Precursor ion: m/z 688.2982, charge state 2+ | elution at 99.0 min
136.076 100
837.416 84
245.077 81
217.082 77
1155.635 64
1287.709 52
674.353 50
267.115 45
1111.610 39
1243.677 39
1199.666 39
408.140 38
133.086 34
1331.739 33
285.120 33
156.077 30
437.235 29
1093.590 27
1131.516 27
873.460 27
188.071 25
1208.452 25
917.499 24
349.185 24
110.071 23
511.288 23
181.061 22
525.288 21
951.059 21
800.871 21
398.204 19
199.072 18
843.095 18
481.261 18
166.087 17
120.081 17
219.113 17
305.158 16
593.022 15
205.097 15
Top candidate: DEYMYYLIEH
Confidence: very strong, 99%
Modified residues: none
Elemental formula: C64H86N12O20S
Calculated mass: 1374.5802 Da
Precursor mass error: +1.2 ppm
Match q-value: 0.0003
Interpreted peaks: 156.08 [y1], 285.12 [y2], 398.20 [y3], 511.29 [y4], 674.35 [y5], 837.42 [y6], 1131.52 [y8], 245.08 [b2], 408.14 [b3], 217.08 [a2], 110.07 [immonium H], 136.08 [immonium Y]

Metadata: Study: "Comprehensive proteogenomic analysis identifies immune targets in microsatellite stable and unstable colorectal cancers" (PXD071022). The sample was sourced from Homo sapiens. Sample conditions: material: primary tumor tissue (large intestine); clinical group: colorectal adenocarcinoma; extract: HLA class I peptides (W6/32 immunoprecipitation). Take into account that no protease digestion was applied to these peptides. The instrument used was Orbitrap Ascend.